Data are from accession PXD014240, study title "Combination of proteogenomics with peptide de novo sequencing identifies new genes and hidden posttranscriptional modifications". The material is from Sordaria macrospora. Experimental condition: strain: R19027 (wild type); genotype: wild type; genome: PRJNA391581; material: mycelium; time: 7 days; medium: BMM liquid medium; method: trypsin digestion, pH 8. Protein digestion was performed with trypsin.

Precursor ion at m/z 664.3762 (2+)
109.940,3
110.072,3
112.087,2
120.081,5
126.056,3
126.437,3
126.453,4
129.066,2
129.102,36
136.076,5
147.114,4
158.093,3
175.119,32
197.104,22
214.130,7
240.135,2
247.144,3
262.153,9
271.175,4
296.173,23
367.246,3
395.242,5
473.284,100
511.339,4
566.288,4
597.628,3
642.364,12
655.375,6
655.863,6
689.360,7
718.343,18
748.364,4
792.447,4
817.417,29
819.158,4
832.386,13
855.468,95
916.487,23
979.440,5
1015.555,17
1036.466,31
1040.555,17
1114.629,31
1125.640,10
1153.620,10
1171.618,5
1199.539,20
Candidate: GRVVVQTDGQLR - high
PTMs: none
Calculated monoisotopic mass: 1326.7368 Da
Mass error: +0.8 ppm
Bonds covered: 8 of 11
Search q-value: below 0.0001
Organism: Sordaria macrospora
Residues whose order the peaks leave open: G1-R2, T7-D8, G9-Q10
Fragment annotation: {"y4": 473.284, "b8": 855.468, "y1": 175.119, "y10": 1114.629, "y7": 817.417, "y8": 916.487, "b3-NH3": 296.173, "b2-NH3": 197.104, "b10": 1040.555, "y9": 1015.555, "b11": 1153.620, "a11": 1125.640, "y6": 689.360, "b2": 214.130, "precursor-H2O^2+": 655.375, "precursor-NH3^2+": 655.863, "b4-NH3": 395.242, "b5": 511.339, "y2-NH3": 271.175, "y1-NH3": 158.093, "Imm-R-NH3": 112.087}